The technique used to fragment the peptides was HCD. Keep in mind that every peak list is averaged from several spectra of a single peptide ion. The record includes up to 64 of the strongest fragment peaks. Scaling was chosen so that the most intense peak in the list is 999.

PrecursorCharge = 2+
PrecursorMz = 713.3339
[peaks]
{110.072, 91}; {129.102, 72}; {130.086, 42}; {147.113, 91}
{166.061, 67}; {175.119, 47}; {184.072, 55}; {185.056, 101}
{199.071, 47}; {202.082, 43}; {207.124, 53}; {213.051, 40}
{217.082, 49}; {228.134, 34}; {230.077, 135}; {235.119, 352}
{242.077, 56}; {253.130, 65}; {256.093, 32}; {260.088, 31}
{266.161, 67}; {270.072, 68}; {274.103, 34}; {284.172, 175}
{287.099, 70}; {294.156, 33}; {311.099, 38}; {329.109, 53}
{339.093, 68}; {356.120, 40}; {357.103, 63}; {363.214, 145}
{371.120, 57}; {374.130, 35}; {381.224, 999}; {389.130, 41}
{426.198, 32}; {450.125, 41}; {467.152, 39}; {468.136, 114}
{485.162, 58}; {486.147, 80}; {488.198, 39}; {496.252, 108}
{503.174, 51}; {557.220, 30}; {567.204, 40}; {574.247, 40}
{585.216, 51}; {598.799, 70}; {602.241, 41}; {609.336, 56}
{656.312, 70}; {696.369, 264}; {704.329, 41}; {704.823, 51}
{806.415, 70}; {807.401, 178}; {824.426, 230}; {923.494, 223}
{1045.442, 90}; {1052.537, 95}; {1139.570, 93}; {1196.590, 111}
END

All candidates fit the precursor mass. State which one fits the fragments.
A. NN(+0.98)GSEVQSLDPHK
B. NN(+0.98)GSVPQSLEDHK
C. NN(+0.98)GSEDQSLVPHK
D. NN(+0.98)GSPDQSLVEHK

A, that is, NN(+0.98)GSEVQSLDPHK. b and y ion matches: 19 for A, 10 for B, 14 for C and 10 for D.

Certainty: almost certain, 98%
Fragment matches:
- y1, 147.113
- y2, 284.172
- y3, 381.224
- y4, 496.252
- y5, 609.336
- y6, 696.369
- y7, 824.426
- y8, 923.494
- y9, 1052.537
- y10, 1139.570
- y11, 1196.590
- y11++, 598.799
- y12++, 656.312
- b2, 230.077
- b3, 287.099
- b4, 374.130
- b5, 503.174
- b6, 602.241
- b10, 1045.442
- y1-H2O, 129.102
- y1-NH3, 130.086
- y2-H2O, 266.161
- y3-H2O, 363.214
- y7-H2O, 806.415
- y7-NH3, 807.401
- b2-NH3, 213.051
- b3-NH3, 270.072
- b4-H2O, 356.120
- b4-NH3, 357.103
- b5-H2O, 485.162
- b5-NH3, 486.147
- b6-NH3, 585.216
- a2, 202.082
- a6, 574.247
- prec-H2O++, 704.329
- prec-NH3++, 704.823
- internal SE-H2O, 199.071
- internal PH-CO, 207.124
- internal SE, 217.082
- internal VQ, 228.134
- internal PH, 235.119
- internal N(+0.98)GS-H2O, 242.077
- internal GSE-H2O, 256.093
- internal N(+0.98)GS, 260.088
- internal GSE, 274.103
- internal N(+0.98)GSE, 389.130
- imm H, 110.072